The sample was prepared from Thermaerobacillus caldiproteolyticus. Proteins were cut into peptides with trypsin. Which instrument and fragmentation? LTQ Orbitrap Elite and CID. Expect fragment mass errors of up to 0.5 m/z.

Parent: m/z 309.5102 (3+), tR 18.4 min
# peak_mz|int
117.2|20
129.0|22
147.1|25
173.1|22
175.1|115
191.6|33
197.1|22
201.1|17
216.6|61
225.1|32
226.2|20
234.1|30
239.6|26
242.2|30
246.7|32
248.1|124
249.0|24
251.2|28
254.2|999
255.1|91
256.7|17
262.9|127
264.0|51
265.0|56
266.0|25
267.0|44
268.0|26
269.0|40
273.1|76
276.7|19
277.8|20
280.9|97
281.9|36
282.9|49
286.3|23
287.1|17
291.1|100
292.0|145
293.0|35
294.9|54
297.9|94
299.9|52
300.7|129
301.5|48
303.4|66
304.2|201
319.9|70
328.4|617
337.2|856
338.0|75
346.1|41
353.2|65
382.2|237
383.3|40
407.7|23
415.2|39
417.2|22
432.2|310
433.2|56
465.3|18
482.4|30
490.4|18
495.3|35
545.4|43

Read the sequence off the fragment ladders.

Precursor: m/z 309.5102; charge: 3+; neutral mass: 925.509 Da.

y ladder as read from the C-terminus, with water plus a proton (19.018) as the base:
y1 175.1: +156.1 = R
y2 304.2: +129.1 = E
y3 432.2: +128.0 = K/Q
y4 545.4: +113.2 = L/I
Subtract the last y ion from the whole peptide (MH+): 381.1 = a gap, not read here

Here is the b series, read from the N-terminus and starting from a proton (1.007):
b2 254.2: +253.2 = maybe P + R; order not shown
b3 382.2: +128.0 = K/Q
b4 495.3: +113.1 = L/I
End of the b ladder to MH+ - H2O: 413.2 = a gap, not read here

These steps get as far as <253.2>(K/Q)L(K/Q)ER, leaving the gaps open. L is written for L/I.

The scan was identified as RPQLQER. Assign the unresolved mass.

- RP: calculated 253.154, observed 253.2
Its calculated mass is 925.509 Da, and the precursor gives 925.509.

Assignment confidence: confident
Matched peaks:
* 175.1 = y1
* 248.1 = b4++
* 254.2 = b2
* 304.2 = y2
* 328.4 = y5-H2O++
* 337.2 = y5++
* 382.2 = b3
* 383.3 = b3 iso1
* 432.2 = y3
* 433.2 = y3 iso1
* 495.3 = b4
* 545.4 = y4